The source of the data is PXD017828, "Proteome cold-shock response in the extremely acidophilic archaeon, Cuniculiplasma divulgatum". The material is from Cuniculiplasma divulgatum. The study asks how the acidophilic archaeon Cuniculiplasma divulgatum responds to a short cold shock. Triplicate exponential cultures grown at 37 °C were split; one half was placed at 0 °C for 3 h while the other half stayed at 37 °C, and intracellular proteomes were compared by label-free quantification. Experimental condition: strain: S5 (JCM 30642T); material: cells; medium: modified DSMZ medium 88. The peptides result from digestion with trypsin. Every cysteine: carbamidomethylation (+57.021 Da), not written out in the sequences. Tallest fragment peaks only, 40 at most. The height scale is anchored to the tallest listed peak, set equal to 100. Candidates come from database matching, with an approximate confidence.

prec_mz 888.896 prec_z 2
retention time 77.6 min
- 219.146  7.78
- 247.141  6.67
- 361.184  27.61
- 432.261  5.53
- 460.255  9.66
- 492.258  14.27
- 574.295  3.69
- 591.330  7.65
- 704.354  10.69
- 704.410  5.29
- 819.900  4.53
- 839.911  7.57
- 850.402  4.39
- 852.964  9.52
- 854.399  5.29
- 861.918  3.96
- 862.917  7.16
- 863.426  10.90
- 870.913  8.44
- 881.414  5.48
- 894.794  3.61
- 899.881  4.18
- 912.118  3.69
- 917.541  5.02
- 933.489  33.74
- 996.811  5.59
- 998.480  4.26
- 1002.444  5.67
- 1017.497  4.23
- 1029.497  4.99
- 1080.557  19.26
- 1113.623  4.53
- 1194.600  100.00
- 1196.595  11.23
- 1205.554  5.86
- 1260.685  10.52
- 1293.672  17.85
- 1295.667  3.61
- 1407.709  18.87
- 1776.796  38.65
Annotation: y8 881.414, prec 1776.796
Plausible peptides: {"DDNFGSIFPFGFNDGK": "weak"}
Measured neutral mass: 1775.777 Da